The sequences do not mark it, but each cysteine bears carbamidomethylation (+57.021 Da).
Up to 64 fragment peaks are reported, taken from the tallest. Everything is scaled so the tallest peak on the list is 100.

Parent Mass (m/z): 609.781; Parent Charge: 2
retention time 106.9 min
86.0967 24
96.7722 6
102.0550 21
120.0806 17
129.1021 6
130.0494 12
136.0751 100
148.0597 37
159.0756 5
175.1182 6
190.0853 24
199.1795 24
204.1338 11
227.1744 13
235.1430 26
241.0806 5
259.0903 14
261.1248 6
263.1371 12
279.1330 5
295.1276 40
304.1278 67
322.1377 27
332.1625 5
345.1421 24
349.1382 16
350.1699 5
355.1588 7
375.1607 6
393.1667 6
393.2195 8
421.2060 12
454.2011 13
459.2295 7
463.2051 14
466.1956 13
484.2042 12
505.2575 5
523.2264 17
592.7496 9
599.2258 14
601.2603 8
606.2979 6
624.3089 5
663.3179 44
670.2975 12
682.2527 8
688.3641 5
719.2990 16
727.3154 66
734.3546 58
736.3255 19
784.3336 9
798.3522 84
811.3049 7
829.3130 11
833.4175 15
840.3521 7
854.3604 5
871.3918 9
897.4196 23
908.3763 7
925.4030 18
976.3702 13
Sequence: GTYVAGFSNM[Oxidation]R (prob. 99%)
Modified residues: oxidation on M10 | Calculated mass: 1217.5499 Da | Matched intensity: 48% | Backbone bonds with an ion: 7 of 10 | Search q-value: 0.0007 | Precursor neutral mass: 1217.547 Da | Stretches of unproven order: G1-T2, S8-M10
Fragment annotation:
136.0751  imm. Y
798.3522  y7+
304.1278  b3-H2O+
727.3154  y6+
734.3546  y7-CH4SO+
663.3179  y6-CH4SO+
322.1377  b3+
523.2264  y4+
120.0806  imm. F
833.4175  y8-CH4SO+
670.2975  y5+
421.2060  b4+
601.2603  p-NH3++
459.2295  y4-CH4SO+
355.1588  y6-H2O++
175.1182  y1+
606.2979  y5-CH4SO+
159.0756  b2+

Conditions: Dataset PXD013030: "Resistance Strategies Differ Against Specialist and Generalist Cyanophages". Cleaved with trypsin. Instrument used: Q Exactive. Fragmentation used: HCD.